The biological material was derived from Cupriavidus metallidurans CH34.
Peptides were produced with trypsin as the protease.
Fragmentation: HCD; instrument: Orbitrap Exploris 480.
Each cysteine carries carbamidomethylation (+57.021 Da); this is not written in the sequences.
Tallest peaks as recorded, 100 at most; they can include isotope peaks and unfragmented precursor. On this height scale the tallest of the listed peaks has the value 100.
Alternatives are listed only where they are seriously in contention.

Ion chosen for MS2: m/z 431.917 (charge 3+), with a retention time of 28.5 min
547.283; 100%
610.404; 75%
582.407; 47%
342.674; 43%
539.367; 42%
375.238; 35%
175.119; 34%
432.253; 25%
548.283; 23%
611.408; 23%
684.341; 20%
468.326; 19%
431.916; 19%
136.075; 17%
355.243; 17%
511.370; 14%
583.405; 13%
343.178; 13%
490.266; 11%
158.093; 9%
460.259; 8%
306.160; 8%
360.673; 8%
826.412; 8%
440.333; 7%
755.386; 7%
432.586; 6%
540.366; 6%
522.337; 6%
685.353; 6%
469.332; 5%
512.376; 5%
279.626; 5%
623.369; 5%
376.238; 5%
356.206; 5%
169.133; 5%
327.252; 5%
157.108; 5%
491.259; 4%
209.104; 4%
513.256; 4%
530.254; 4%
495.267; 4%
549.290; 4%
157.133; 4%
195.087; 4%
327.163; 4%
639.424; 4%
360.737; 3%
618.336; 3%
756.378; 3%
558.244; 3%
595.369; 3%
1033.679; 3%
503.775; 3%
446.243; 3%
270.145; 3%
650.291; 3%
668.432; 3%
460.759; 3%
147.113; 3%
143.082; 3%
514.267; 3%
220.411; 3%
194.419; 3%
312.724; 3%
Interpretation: RVVIAAHGN[+0.9840]SIR [firm]
PTMs: deamidation on N9; Calculated monoisotopic mass: 1292.7313 Da; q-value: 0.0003; Protein: 2,3-bisphosphoglycerate-dependent phosphoglycerate mutase (gpmA, Q1LRT9); Measured neutral mass: 1292.729 Da
Ions assigned: 547.283 y5, 610.404 b6, 582.407 a6, 342.674 y6²⁺, 539.367 b5, 375.238 y3, 175.119 y1, 432.253 precursor³⁺ isotope, 548.283 y5 isotope, 611.408 b6 isotope, 684.341 y6, 468.326 b4, 431.916 precursor³⁺, 355.243 b3, 511.370 a5, 583.405 a6 isotope, 343.178 y6²⁺ isotope, 490.266 y4, 158.093 y1-NH3, 460.259 b9²⁺, 826.412 y8, 440.333 a4, 755.386 y7, 432.586 precursor³⁺ 2nd isotope, 540.366 b5 isotope, 522.337 b5-NH3, 469.332 b4 isotope, 512.376 a5 isotope, 376.238 y3 isotope, 327.252 a3, 157.108 y1-H2O, 209.104 int. AH, 530.254 y5-NH3, 495.267 b10-NH3²⁺, 549.290 y5 2nd isotope, 195.087 int. HG, 503.775 b10²⁺, 460.759 b9²⁺ isotope, 143.082 int. AA